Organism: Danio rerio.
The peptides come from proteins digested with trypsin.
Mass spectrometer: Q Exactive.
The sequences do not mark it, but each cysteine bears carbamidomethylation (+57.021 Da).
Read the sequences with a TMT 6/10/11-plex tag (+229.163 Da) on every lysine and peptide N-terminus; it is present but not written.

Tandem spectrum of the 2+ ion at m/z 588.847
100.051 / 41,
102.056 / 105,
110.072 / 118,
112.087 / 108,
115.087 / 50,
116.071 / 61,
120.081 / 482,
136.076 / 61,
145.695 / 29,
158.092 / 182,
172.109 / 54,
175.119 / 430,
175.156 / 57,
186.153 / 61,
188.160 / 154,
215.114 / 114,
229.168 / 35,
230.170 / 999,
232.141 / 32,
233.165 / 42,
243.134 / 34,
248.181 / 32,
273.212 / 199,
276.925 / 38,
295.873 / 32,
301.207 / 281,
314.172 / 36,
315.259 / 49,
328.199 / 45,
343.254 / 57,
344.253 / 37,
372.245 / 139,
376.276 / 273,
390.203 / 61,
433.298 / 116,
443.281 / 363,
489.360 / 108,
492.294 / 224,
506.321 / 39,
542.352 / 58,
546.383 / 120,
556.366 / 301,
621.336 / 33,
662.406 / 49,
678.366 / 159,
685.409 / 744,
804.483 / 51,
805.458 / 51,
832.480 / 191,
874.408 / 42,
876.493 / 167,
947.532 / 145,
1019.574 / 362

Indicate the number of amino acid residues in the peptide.
It contains 9 residues.

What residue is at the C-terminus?
Arginine, symbol R.

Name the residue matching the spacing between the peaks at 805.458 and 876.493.
A gap of 71.035 fits alanine (A), residue mass 71.037.

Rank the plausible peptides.
AAALEFLGR [0.99]

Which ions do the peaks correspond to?
102.06 -> imm. E | 112.09 -> imm. R-NH3 | 120.08 -> imm. F | 158.09 -> y1-NH3 | 175.12 -> y1 | 215.11 -> y2-NH3 | 230.17 -> tag ion | 232.14 -> y2 | 243.13 -> int LE | 273.21 -> a1 | 301.21 -> b1 | 314.17 -> int ALE | 328.20 -> y3-NH3 | 344.25 -> a2 | 372.25 -> b2 | 390.20 -> int LEF | 443.28 -> b3 | 492.29 -> y4 | 556.37 -> b4 | 621.34 -> y5 | 685.41 -> b5 | 804.48 -> a6 | 805.46 -> y7 | 832.48 -> b6 | 876.49 -> y8

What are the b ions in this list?
b1, b2, b3, b4, b5 and b6.